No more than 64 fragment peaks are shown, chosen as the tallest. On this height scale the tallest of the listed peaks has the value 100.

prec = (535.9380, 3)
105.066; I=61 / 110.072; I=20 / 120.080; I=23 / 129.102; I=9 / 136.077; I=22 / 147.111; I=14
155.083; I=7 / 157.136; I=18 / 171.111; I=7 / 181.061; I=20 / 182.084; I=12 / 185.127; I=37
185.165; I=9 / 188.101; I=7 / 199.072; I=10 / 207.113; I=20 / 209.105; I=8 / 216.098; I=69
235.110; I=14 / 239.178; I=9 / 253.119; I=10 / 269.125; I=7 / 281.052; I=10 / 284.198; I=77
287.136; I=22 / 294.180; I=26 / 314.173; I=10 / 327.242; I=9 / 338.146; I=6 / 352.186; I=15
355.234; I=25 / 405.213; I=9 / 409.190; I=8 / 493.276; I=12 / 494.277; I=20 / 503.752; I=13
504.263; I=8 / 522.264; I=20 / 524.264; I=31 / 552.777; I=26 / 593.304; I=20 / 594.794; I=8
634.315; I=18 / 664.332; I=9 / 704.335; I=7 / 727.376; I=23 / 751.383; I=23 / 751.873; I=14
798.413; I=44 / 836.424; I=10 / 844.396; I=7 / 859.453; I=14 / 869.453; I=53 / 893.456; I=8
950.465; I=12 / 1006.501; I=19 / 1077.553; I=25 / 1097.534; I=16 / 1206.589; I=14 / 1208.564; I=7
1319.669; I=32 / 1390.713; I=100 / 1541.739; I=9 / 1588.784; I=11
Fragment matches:
ion	m/z
y1	147.111
y2	294.180
y4	493.276
y6	727.376
y7	798.413
y8	869.453
y9	1006.501
y9++	503.752
y10	1077.553
y11	1206.589
y12	1319.669
y13	1390.713
b2	216.098
b3	287.136
y1-H2O	129.102
y3-NH3	405.213
y11-H2O++	594.794
y14-NH3++	751.383
b2-NH3	199.072
b3-H2O	269.125
a2	188.101
internal-AL	185.127
internal-AH	209.105
internal-ALE	314.173
internal-EAH	338.146
H immonium	110.072
F immonium	120.080
Match: SQALEAHAASFAQFK, probability 0.99
Elemental formula: C72H108N20O22
Mass error: -1.6 ppm
Backbone bonds with an ion: 11 of 14
Order not shown by the fragments: S1-Q2, S10-F11, A12-Q13

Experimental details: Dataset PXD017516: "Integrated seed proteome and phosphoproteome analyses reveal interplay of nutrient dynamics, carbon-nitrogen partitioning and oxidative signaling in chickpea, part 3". This one is from Cicer arietinum. Protein digestion was performed with trypsin. Mass spectrometer used: TripleTOF 6600.